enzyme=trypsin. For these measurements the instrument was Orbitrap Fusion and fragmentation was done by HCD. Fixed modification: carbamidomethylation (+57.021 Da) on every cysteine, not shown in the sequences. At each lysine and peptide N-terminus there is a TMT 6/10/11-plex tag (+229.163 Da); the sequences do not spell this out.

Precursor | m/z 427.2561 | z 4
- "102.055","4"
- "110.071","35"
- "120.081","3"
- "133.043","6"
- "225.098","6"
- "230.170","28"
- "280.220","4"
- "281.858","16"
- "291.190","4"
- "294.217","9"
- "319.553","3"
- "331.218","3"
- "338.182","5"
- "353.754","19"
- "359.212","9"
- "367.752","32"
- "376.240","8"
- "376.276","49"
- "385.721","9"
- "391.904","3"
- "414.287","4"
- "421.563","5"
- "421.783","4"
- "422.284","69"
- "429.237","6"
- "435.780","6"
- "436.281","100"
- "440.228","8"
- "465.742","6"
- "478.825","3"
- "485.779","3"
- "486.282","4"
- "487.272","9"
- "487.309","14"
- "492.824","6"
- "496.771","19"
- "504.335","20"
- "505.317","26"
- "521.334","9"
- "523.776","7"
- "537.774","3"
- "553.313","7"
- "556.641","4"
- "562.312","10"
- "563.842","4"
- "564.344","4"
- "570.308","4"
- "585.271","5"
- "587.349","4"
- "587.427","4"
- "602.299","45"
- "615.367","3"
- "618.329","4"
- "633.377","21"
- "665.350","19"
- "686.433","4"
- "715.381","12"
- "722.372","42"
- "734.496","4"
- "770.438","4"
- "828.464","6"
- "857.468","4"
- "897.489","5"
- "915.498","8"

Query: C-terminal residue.
Lysine, written K.

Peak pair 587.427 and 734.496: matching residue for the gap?
With a residue mass of 147.068, phenylalanine (F) matches the gap of 147.069.

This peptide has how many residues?
Its length is 8 residues.

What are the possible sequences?
KFHIGCEK 99%

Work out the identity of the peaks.
102.06 = E immonium | 110.07 = H immonium | 120.08 = F immonium | 133.04 = C(cam) immonium | 230.17 = tag ion | 291.19 = b3+++ | 294.22 = b1++ | 367.75 = b2++ | 376.28 = y1+ | 436.28 = b3++ | 487.31 = y2-H2O+ | 492.82 = b4++ | 505.32 = y2+ | 521.33 = b5++ | 587.43 = b1+ | 665.35 = y3+ | 722.37 = y4+ | 734.50 = b2+